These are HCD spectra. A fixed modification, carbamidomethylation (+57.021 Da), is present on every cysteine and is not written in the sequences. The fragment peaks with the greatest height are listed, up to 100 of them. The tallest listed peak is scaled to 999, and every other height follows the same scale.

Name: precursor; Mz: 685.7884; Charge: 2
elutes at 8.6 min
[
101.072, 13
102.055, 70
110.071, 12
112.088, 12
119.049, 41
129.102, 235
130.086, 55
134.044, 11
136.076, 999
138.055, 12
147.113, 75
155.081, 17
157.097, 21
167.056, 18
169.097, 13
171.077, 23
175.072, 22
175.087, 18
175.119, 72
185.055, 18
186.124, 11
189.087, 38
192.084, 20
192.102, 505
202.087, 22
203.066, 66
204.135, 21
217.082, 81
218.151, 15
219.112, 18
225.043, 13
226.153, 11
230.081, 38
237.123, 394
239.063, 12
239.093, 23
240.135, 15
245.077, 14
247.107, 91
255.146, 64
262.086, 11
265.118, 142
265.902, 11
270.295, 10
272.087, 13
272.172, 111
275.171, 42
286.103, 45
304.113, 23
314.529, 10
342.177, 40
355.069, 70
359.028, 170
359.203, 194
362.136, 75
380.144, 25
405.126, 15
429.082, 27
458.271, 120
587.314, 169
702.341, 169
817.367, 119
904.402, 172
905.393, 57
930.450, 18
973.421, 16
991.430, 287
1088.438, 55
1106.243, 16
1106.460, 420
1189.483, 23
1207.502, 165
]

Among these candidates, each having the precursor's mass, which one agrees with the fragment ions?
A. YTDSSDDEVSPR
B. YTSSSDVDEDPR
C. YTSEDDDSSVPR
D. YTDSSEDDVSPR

YTDSSDDEVSPR, labeled A. Tally of matched b and y ions: 13 for A, 5 for B, 6 for C and 11 for D.

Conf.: 99%
Ion assignments: y(1) (175.119), y(2) (272.172), y(3) (359.203), y(4) (458.271), y(5) (587.314), y(6) (702.341), y(7) (817.367), y(8) (904.402), y(9) (991.430), y(10) (1106.460), y(11) (1207.502), b(2) (265.118), b(3) (380.144), y(2)-NH3 (255.146), y(3)-NH3 (342.177), y(9)-H2O (973.421), y(10)-H2O (1088.438), b(2)-H2O (247.107), b(3)-H2O (362.136), a(2) (237.123), int(SS) (175.072), int(DS-H2O) (185.055), int(TD-CO) (189.087), int(DS) (203.066), int(TD) (217.082), int(DE) (245.077), int(TDS-H2O) (286.103), int(TDS) (304.113), int(DSSD) (405.126), imm E (102.055), imm R-NH3 (112.088), imm Y (136.076)